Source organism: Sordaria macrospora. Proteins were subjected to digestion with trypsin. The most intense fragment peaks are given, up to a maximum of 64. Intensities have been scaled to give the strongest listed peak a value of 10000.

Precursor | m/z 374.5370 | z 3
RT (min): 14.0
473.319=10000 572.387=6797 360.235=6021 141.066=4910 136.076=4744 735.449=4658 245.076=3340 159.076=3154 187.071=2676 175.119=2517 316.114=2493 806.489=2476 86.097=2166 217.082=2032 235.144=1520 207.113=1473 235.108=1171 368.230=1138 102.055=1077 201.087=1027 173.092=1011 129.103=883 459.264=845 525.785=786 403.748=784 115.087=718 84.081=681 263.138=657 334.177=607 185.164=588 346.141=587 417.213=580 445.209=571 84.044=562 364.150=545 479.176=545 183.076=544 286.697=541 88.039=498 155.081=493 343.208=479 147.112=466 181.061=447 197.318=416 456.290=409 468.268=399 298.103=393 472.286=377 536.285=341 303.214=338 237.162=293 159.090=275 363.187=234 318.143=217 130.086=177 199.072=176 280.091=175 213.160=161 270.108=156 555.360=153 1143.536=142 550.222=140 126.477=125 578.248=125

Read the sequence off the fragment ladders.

The neutral mass calculated from the precursor m/z 374.5370 and charge 3+ is 1120.589 Da.

The y-ion series, read from the C-terminus, with a start of 19.018 (water plus a proton):
y1 175.119: +156.101 = R
y2 303.214: +128.095 = K
y3 360.235: +57.021 = G
y4 473.319: +113.084 = L/I
y5 572.387: +99.068 = V
y6 735.449: +163.062 = Y
y7 806.489: +71.040 = A
The whole peptide (MH+) lies 315.11 above the last y ion, matching a mass that would fit E + W

In the b series, reading runs from the N-terminus and begins at a proton (1.007):
b? 187.071: +186.064 = a mass that would fit W, or A + D, or E + G
b? 316.114: +129.043 = E

Combined: [186.064]EAYVLGKR. These steps give only the mass of each gap. Read L as L or I.

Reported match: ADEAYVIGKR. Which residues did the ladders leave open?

Gap 186.064 -> AD (186.064)
Whole peptide: calculated 1120.588 Da, measured 1120.589.

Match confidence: almost certain
Interpreted peaks: 84.04 is imm E-H2O | 84.08 is imm K-NH3 | 86.10 is imm L/I | 88.04 is imm D | 102.06 is imm E | 136.08 is imm Y | 159.08 is a2 | 173.09 is internal-EA-CO | 175.12 is y1 | 183.08 is internal-EA-H2O | 185.16 is internal-VI-CO | 187.07 is b2 | 201.09 is internal-EA | 207.11 is internal-AY-CO | 213.16 is internal-VI | 217.08 is internal-DE-CO | 235.11 is internal-AY | 235.14 is internal-YV-CO | 237.16 is y4²⁺ | 245.08 is internal-DE | 263.14 is internal-YV | 286.70 is y5²⁺ | 298.10 is b3-H2O | 303.21 is y2 | 316.11 is b3 | 334.18 is internal-AYV | 343.21 is y3-NH3 | 346.14 is internal-EAY-H2O | 360.24 is y3 | 364.15 is internal-EAY | 368.23 is y6²⁺ | 403.75 is y7²⁺ | 456.29 is y4-NH3 | 459.26 is y8-H2O²⁺ | 468.27 is y8²⁺ | 473.32 is y4 | 479.18 is internal-DEAY | 525.79 is y9²⁺ | 555.36 is y5-NH3 | 572.39 is y5 | 735.45 is y6 | 806.49 is y7